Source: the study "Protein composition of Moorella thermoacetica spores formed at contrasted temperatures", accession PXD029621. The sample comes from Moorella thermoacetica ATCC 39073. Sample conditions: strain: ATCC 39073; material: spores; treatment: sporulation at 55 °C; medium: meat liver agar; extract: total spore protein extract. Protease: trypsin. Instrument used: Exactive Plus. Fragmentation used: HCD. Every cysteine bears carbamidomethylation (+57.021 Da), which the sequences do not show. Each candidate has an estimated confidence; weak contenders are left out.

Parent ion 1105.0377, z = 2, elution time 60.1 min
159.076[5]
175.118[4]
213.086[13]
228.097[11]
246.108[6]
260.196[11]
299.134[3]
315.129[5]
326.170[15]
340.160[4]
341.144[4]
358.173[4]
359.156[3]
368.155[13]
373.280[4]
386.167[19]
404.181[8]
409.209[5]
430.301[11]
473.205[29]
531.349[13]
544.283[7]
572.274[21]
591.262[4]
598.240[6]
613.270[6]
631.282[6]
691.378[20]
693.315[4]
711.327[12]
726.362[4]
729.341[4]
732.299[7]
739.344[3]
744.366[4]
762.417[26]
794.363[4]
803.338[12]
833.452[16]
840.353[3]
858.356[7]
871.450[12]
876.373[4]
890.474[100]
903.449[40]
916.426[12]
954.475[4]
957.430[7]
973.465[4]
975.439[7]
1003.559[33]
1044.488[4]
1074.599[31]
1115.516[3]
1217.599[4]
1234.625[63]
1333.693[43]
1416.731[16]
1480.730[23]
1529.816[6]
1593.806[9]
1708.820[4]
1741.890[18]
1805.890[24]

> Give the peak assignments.
260.196 = y2 +IK, 373.280 = y3 +L, 430.301 = y4 +G, 531.349 = y5 +T, 691.378 = y6 +C, 762.417 = y7 +A, 833.452 = y8 +A, 890.474 = y9 +G, 1003.559 = y10 +I, 1074.599 = y11 +A, 1234.625 = y12 +C, 1333.693 = y13 +V, 1480.730 = y14 +M[Oxidation], 1593.806 = y15 +L, 1805.890 = y17 +PD, 903.449 = y17++, 159.076 = b2 +AS, 246.108 = b3 +S, 404.181 = b5 +GT, 729.341 = b8 +PDL, 876.373 = b9 +M[Oxidation], 975.439 = b10 +V, 1217.599 = y12-NH3, 1416.731 = y14-CH4SO, 1529.816 = y15-CH4SO, 1741.890 = y17-CH4SO, 871.450 = y17-CH4SO++, 228.097 = b3-H2O, 386.167 = b5-H2O, 598.240 = b7-H2O, 711.327 = b8-H2O, 858.356 = b9-H2O, 957.430 = b10-H2O, 213.086 = int. PD, 326.170 = int. PDL, 473.205 = int. PDLM[Oxidation], 572.274 = int. PDLM[Oxidation]V, 732.299 = int. PDLM[Oxidation]VC

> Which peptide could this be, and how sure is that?
ASSGTPDLM[Oxidation]VCAIGAACTGLIK
Assignment confidence: 0.99
Also possible: none

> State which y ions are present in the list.
y2, y3, y4, y5, y6, y7, y8, y9, y10, y11, y12, y13, y14, y15 and y17.